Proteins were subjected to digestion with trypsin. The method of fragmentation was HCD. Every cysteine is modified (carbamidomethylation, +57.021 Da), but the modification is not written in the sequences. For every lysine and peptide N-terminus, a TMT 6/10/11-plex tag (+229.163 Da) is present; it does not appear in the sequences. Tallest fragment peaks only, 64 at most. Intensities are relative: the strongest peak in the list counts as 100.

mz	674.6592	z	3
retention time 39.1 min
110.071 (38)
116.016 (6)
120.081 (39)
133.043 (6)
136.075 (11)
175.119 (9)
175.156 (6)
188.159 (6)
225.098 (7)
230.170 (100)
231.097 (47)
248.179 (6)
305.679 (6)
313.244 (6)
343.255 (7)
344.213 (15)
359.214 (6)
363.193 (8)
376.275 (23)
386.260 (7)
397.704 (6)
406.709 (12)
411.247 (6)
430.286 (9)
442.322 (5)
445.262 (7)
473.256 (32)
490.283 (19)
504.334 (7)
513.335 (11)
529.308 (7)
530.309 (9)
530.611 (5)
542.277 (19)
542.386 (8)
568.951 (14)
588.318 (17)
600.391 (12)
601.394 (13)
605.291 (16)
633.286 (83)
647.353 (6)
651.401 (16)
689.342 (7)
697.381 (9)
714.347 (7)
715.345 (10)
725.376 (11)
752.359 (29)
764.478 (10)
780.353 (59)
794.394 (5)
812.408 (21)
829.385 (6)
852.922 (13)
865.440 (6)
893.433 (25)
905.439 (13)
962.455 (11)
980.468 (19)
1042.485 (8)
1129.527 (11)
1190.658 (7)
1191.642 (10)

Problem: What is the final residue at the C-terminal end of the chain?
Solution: D, aspartate.

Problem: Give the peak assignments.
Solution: y_2 +PD = 231.097, y_6 = 905.439, y_8 +SH = 1129.527, b_1 +N = 344.213, b_2 +E = 473.256, b_3 +C = 633.286, b_4 +F = 780.353, b_5 +L = 893.433, b_6 +S = 980.468, b_10 2+ = 852.922, b_6-H2O = 962.455, a_2 = 445.262, a_3 = 605.291, a_4 = 752.359, a_5 = 865.440, internal SH = 225.098, internal KDD = 588.318, internal SHKD = 697.381, internal HKDD = 725.376, immonium H = 110.071, immonium F = 120.081, immonium C(cam) = 133.043, whole tag = 230.170

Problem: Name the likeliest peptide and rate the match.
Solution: NECFLSHKDDSPD
Confidence: 99%

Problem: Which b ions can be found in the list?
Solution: b1, b2, b3, b4, b5, b6 and b10.

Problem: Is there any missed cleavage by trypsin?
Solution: 1, after K8.

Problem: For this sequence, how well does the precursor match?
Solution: The theoretical m/z is 674.6595, which gives an error of -0.4 ppm.